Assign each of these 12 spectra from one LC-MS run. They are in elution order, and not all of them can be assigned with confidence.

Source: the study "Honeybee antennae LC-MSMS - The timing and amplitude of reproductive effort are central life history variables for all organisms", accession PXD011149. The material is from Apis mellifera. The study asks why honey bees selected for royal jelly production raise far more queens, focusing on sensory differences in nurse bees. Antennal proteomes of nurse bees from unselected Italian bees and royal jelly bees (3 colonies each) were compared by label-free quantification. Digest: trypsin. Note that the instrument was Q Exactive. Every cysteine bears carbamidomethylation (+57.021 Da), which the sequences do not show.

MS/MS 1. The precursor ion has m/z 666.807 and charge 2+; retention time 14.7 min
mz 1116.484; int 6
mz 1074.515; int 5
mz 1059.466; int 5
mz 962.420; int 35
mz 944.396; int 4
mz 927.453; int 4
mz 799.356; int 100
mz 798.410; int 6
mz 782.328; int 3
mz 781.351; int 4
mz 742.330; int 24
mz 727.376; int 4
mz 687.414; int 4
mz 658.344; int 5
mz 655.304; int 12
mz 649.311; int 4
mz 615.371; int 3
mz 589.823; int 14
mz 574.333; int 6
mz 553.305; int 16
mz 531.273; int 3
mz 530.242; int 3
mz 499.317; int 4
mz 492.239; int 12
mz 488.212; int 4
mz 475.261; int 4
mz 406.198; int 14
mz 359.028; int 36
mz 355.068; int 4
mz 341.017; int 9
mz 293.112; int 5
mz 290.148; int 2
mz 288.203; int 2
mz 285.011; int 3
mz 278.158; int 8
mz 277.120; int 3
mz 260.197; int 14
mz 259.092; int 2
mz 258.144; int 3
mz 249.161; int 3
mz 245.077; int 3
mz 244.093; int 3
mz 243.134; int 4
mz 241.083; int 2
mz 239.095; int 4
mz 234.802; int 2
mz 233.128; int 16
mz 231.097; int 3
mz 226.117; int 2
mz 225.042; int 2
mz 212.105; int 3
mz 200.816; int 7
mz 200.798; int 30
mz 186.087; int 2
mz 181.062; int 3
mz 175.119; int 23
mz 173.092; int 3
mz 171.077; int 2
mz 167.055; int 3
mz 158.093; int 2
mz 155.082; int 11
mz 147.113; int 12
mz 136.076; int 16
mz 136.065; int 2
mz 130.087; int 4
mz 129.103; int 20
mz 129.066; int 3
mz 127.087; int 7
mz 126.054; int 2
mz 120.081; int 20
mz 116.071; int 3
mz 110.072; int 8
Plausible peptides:
1. EEFEATNHIDK (confidence 0.80)
Fragment ions: imm H (110.07), imm F (120.08), y1-H2O (129.10), y1-NH3 (130.09), y1 (147.11), a2 (231.10), b2-H2O (241.08), b2 (259.09), y6 (727.38), y7 (798.41), y8 (927.45), y9 (1074.52)
Likely interfering peptide: ESGPYGSYSTER/2 at m/z 666.79, with y1 (175.12), y4 (492.24), y5 (655.30), y7 (799.36), y8 (962.42)

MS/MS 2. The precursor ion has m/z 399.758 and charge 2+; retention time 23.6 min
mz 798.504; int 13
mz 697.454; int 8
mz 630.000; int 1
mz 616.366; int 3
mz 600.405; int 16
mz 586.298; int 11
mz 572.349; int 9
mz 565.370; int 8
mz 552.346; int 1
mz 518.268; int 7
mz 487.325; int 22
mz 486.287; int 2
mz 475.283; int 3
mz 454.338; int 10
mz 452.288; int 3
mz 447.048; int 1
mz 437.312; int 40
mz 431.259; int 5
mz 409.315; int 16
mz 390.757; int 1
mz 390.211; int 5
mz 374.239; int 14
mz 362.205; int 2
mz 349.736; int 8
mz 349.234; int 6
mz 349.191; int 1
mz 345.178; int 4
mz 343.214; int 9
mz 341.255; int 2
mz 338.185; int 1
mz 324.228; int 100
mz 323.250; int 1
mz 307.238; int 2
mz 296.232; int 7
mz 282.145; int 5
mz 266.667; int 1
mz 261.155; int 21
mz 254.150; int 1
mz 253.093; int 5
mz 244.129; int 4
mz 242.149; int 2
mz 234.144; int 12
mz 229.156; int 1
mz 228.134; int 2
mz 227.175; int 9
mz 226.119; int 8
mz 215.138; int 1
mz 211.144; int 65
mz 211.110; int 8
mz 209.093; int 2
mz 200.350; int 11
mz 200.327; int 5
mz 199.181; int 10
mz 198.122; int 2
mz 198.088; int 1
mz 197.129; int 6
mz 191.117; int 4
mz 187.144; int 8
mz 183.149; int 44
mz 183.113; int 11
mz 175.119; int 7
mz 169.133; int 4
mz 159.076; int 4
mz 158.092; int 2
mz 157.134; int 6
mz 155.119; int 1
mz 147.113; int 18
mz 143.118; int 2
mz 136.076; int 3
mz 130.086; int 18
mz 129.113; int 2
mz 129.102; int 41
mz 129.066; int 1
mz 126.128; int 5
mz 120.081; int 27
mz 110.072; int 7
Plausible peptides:
1. LPLTINK (confidence 0.55)
2. LIPLTNK (confidence 0.10)
3. IIPLTNK (confidence 0.10)
Fragment ions (best match): y1-H2O (129.10), y1-NH3 (130.09), y1 (147.11), a2 (183.15), int LT-CO (187.14), int LT-H2O (197.13), b2 (211.14), int LT (215.14), int IN (228.13), y2-NH3 (244.13), y2 (261.16), a3 (296.23), b3 (324.23), y6++ (343.21), y3 (374.24), y4 (475.28), parent (798.50)

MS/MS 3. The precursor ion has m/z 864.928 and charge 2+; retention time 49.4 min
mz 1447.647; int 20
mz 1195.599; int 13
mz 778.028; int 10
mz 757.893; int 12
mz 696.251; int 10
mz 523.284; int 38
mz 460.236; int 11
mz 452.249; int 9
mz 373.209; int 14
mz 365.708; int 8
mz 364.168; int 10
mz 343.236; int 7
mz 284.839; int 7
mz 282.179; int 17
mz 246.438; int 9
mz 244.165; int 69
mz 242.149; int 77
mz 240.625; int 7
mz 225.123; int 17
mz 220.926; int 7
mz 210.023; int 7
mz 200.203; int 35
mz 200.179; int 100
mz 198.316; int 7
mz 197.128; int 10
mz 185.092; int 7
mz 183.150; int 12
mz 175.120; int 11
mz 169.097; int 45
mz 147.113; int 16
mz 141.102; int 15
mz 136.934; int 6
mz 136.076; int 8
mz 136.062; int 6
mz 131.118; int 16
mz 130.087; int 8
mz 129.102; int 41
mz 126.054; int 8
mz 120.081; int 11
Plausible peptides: no confident match

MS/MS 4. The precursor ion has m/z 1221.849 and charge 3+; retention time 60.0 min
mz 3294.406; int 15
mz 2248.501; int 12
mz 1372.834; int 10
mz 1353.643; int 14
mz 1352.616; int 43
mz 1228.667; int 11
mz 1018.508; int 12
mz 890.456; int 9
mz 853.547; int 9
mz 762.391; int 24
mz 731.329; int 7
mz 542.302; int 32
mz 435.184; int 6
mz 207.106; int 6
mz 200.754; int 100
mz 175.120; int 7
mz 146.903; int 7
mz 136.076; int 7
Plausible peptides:
1. GGGWGGQGGQGGYNSGGNWSNDNFGGGYQQGYGGGPVR (confidence 0.60)
Fragment ions: imm Y (136.08), y1 (175.12), y6 (542.30), y8 (762.39), y9 (890.46), y10 (1018.51), y14 (1352.62)

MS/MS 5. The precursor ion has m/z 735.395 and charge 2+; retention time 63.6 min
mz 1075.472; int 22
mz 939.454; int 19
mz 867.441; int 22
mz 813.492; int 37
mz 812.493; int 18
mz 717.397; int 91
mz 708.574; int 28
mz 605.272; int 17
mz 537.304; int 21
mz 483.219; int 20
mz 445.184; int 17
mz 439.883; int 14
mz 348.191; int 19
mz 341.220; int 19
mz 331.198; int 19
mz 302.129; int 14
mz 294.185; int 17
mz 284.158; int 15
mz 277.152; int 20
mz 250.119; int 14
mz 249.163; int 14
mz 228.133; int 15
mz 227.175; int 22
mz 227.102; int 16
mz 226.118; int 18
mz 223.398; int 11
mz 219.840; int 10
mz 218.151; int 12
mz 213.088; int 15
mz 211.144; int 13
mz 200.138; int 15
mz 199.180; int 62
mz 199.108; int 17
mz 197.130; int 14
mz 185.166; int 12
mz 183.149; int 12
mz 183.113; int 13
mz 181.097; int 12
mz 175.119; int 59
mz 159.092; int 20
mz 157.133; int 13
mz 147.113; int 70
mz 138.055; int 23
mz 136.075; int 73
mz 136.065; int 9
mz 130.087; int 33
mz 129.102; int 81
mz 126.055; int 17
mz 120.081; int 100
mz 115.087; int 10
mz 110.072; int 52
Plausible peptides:
1. LLNYVCGLNIYK (confidence 0.70)
Fragment ions: y1-H2O (129.10), y1-NH3 (130.09), imm Y (136.08), y1 (147.11), a2 (199.18), b2 (227.18), b3 (341.22), int CGLN (445.18), y4 (537.30), y7 (867.44)

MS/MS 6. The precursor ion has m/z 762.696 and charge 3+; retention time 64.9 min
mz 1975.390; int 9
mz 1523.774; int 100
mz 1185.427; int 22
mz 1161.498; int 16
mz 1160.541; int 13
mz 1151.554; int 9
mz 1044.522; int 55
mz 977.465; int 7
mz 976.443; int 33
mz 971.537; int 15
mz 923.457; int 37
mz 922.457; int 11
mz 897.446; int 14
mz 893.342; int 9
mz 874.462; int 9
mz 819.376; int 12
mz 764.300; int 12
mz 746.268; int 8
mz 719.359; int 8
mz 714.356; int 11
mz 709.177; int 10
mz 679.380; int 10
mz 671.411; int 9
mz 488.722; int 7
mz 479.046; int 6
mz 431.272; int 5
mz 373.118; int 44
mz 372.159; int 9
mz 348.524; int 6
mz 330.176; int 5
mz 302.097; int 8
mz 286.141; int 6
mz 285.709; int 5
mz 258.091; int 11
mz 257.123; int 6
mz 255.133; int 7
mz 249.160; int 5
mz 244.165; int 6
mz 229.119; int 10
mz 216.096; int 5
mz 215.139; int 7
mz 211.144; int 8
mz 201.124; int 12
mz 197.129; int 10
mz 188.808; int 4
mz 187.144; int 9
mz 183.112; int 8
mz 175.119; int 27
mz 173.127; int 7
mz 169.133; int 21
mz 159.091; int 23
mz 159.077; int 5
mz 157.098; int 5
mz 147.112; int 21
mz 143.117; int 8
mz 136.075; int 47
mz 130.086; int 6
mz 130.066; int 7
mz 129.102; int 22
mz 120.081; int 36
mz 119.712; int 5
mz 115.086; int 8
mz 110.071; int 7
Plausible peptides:
1. VTFPVPLPCDPSPCGANAVCK (confidence 0.90)
Molecular formula: C99H156N26O30S3
Fragment ions: imm F (120.08), y1-H2O (129.10), y1-NH3 (130.09), y1 (147.11), a2 (173.13), b2-H2O (183.11), b2 (201.12), b3-H2O (330.18), y9++ (488.72), y7 (719.36), y9 (976.44), y11 (1160.54)

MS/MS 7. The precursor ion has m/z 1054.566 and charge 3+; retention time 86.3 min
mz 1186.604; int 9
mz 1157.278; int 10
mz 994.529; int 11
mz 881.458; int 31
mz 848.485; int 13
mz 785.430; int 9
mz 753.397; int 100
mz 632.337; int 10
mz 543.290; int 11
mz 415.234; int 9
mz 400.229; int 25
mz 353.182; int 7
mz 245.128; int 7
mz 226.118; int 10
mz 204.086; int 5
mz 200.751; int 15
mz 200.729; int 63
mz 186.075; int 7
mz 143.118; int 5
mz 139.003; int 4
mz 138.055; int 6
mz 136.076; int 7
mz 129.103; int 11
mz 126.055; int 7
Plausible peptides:
1. LQPFVAQPQSYLGLQQLQQIQPQQPQR (confidence 0.60)
Fragment ions: imm Y (136.08), int QP (226.12), int PF (245.13), y3 (400.23), int PFVA (415.23), int PFVAQ (543.29), y6 (753.40), y7 (881.46), y8 (994.53)

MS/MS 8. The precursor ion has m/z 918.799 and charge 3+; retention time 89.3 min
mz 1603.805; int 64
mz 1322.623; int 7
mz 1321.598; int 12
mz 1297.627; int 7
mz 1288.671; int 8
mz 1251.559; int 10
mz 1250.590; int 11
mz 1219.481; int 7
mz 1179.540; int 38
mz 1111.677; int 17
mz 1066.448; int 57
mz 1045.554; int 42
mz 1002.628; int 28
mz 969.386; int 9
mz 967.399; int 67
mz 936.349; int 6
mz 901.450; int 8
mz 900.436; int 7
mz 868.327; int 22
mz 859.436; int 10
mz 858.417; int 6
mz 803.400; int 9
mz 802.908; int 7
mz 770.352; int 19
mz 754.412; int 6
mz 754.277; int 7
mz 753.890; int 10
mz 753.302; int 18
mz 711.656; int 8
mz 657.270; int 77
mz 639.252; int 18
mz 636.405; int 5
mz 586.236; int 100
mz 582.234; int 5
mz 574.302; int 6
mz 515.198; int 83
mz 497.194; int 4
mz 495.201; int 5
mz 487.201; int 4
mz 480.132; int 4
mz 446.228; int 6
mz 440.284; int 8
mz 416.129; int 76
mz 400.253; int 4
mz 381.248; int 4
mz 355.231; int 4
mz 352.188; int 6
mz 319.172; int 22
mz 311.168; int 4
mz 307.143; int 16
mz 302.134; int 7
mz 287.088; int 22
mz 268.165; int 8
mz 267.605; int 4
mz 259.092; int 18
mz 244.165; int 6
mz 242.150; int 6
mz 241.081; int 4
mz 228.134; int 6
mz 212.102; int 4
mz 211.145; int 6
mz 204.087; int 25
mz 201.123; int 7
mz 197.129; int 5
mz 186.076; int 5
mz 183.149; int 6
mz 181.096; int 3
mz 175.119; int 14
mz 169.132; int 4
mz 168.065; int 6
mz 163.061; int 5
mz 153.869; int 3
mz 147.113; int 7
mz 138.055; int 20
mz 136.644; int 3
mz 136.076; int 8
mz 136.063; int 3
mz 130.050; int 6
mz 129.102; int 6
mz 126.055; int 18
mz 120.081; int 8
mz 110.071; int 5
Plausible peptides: not identified

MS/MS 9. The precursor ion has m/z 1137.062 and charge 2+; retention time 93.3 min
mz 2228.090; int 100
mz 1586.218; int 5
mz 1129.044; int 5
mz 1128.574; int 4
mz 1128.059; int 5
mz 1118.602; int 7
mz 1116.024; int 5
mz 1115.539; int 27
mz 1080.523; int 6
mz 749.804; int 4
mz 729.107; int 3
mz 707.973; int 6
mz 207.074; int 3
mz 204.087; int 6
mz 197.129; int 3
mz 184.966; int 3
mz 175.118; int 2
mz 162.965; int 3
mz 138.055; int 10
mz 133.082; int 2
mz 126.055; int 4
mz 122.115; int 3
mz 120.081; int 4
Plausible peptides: no confident match

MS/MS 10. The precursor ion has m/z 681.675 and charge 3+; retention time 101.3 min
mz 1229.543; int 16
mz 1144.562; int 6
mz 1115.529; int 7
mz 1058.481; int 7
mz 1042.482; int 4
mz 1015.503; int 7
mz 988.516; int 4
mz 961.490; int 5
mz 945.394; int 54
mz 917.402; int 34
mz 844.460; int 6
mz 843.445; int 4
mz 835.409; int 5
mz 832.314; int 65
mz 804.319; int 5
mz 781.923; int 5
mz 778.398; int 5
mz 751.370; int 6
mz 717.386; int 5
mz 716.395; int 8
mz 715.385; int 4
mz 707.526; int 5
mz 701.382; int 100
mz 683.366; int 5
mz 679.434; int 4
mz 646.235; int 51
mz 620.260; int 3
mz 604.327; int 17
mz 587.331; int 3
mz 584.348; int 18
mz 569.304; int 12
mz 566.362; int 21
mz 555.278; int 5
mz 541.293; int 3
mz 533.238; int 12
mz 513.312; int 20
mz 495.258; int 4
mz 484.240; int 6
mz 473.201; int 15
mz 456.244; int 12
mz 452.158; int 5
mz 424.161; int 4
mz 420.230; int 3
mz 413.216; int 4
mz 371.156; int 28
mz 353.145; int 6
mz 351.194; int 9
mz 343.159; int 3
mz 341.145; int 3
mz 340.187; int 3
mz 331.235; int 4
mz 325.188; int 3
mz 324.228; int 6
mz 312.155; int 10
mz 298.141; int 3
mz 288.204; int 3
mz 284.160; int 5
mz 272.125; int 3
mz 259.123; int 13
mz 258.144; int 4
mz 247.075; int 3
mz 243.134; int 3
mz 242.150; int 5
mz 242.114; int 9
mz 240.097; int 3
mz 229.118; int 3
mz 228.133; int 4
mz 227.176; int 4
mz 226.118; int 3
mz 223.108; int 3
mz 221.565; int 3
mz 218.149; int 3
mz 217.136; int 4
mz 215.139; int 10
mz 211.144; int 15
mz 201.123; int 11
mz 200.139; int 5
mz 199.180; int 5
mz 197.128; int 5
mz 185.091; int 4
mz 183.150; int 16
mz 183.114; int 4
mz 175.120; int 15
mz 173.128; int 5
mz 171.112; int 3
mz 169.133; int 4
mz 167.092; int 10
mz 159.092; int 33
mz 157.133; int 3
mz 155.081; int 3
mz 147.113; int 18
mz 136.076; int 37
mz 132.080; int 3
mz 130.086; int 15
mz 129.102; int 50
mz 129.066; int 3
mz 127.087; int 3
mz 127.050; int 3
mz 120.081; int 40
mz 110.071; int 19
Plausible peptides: not identified

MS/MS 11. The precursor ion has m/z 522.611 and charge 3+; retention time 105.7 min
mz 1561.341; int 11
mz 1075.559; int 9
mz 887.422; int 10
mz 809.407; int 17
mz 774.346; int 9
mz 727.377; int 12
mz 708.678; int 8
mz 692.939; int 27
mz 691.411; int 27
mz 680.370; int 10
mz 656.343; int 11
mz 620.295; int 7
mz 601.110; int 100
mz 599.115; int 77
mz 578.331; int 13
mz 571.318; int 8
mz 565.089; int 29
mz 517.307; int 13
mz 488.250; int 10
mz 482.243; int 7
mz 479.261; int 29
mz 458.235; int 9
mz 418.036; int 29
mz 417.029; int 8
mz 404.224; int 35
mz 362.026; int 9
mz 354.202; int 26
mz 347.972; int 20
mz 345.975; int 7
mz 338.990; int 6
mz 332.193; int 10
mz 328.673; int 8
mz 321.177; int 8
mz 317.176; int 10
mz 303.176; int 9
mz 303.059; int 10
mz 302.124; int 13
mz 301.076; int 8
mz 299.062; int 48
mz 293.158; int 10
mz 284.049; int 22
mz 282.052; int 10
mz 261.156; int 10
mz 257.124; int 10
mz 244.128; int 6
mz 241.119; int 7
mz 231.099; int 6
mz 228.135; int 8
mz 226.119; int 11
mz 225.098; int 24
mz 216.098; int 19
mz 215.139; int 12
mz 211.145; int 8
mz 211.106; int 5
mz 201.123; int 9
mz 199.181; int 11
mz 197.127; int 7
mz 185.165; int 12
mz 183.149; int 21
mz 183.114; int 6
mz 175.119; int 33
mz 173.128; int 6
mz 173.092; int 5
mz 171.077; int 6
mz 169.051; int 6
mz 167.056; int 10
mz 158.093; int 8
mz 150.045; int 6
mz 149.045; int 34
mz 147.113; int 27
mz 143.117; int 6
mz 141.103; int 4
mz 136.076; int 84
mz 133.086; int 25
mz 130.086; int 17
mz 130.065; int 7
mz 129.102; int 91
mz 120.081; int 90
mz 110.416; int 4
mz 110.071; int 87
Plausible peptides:
1. STLNELVEYITAGR (confidence 0.90)
Molecular formula: C68H112N18O24
Fragment ions: imm Y (136.08), y1-NH3 (158.09), b2-H2O (171.08), y1 (175.12), y3 (303.18), y4 (404.22), y5 (517.31), y6 (680.37), y7 (809.41)

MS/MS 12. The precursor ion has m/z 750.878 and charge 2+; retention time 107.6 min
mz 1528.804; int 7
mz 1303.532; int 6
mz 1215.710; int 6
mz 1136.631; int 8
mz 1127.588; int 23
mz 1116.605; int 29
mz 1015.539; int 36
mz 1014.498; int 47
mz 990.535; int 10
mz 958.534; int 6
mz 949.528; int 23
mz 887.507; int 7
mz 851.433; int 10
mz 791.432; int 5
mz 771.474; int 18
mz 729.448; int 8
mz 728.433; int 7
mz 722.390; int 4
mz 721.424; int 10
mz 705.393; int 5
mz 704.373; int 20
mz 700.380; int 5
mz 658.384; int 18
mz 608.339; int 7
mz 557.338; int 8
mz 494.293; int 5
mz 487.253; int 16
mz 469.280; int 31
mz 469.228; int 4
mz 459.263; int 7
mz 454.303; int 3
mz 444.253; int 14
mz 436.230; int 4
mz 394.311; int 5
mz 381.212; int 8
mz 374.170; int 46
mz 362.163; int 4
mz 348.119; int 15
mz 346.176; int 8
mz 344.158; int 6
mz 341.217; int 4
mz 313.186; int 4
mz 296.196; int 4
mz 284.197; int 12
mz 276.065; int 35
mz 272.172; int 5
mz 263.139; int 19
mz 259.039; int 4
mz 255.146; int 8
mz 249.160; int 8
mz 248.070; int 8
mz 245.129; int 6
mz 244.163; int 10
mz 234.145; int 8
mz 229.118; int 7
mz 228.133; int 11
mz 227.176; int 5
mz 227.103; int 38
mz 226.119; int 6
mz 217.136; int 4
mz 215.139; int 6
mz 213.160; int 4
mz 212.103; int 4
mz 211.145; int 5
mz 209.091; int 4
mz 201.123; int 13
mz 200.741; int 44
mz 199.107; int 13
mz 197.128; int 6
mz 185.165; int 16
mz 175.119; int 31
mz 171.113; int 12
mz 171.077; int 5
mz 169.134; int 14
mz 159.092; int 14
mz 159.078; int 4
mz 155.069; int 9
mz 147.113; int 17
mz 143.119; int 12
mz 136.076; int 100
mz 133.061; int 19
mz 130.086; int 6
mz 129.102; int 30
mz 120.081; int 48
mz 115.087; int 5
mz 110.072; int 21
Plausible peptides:
1. DCYIDILNLFSK (confidence 0.90)
Molecular formula: C68H105N15O21S
Fragment ions: imm F (120.08), y1-H2O (129.10), y1-NH3 (130.09), imm Y (136.08), y1 (147.11), y2 (234.15), a2 (248.07), b2 (276.07), int ILN (341.22), y3 (381.21), int ILNL (454.30), y4 (494.29), y5 (608.34), y6 (721.42), y8 (949.53)